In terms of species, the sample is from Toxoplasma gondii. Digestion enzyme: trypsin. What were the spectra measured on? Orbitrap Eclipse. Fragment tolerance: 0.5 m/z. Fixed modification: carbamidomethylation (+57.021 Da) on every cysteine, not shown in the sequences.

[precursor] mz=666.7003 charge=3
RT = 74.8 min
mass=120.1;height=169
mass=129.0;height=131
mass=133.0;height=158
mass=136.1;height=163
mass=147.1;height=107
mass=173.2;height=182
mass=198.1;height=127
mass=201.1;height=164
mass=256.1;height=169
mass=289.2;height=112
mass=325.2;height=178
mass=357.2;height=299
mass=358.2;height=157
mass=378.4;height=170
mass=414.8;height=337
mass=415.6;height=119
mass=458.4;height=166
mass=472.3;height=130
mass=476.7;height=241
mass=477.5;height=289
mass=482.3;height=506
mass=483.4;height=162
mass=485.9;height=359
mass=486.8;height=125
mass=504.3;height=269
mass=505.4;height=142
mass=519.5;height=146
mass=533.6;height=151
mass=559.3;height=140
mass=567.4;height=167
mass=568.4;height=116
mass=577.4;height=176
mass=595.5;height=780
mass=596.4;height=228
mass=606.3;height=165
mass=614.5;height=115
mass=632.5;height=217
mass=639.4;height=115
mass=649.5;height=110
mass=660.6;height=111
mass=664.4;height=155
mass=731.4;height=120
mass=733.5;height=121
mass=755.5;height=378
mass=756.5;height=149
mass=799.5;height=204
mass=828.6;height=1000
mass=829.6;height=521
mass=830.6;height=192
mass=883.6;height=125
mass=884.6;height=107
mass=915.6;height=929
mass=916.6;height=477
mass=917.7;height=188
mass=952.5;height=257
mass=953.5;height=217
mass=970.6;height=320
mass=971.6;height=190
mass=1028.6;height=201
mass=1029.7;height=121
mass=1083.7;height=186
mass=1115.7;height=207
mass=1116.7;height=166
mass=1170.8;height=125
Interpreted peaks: 120.1 -> F immonium, 147.1 -> y1, 256.1 -> b2, 357.2 -> y3, 378.4 -> b6 2+, 414.8 -> y7 2+, 458.4 -> y8 2+, 482.3 -> b4, 483.4 -> b4 isotope, 485.9 -> b8 2+, 504.3 -> y4, 595.5 -> b5, 596.4 -> b5 isotope, 614.5 -> y5-H2O, 632.5 -> y5, 731.4 -> y6, 755.5 -> b6, 756.5 -> b6 isotope, 828.6 -> y7, 829.6 -> y7 isotope, 883.6 -> b7, 915.6 -> y8, 916.6 -> y8 isotope, 970.6 -> b8, 971.6 -> b8 isotope, 1028.6 -> y9, 1029.7 -> y9 isotope, 1083.7 -> b9, 1115.7 -> y10, 1116.7 -> y10 isotope, 1170.8 -> b10
Candidate sequences:
  RVPEICQSLSPVQFPIK: very strong
PTMs: only the fixed ones
Formula: C90H148N24O25S
Theoretical neutral mass: 1997.0768 Da
Cleavages seen: 13 of 16
Order not shown by the fragments: R1-V2, P3-E4, P15-I16